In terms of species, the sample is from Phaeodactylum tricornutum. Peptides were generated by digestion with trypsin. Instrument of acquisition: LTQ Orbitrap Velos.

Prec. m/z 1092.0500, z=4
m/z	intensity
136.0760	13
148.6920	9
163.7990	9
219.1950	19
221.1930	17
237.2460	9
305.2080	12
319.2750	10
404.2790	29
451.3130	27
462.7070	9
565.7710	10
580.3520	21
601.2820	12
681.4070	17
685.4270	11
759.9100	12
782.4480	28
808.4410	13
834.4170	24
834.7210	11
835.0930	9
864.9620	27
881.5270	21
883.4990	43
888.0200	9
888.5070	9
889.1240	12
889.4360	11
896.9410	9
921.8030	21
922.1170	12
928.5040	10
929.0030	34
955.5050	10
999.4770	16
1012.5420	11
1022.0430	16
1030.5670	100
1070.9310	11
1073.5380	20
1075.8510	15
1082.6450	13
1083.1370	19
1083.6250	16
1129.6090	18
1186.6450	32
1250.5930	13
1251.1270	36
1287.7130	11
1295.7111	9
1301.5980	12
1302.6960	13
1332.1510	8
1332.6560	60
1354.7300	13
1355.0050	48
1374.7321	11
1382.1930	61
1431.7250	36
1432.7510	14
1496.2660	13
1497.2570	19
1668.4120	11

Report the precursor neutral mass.
That works out to 4364.171 Da: (m/z − 1.00728) × 4.

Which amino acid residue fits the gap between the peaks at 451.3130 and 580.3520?
Gap 129.0390: glutamate (E), residue mass 129.0426.

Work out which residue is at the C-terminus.
K, lysine.

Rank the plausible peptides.
  (+304.21)-VFGEM(+15.99)DPSK(+304.21)IQWGSAGADYVVESTGVFTTTEK(+304.21), probability 0.90

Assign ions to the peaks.
451.31 is y1 | 580.35 is y2 | 681.41 is y3 | 782.45 is y4 | 883.50 is y5 | 1030.57 is y6 | 1186.65 is y8 | 1287.71 is y9 | 1374.73 is y10 | 404.28 is b1 | 999.48 is b6 | 808.44 is b9++ | 864.96 is b10++ | 929.00 is b11++ | 1022.04 is b12++ | 1251.13 is b18++ | 1332.66 is b19++ | 1382.19 is b20++ | 1431.73 is b21++ | 1496.27 is b22++ | 1012.54 is y6-H2O | 136.08 is imm Y

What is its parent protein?
Glyceraldehyde-3-phosphate dehydrogenase (GapC4, Q2TSX2), residues 77 to 108.

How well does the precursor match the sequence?
Calculation gives m/z 1092.0645, hence an error of -13.3 ppm.

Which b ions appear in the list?
b1, b6, b9, b10, b11, b12, b18, b19, b20, b21 and b22.

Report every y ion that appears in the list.
y1, y2, y3, y4, y5, y6, y8, y9 and y10.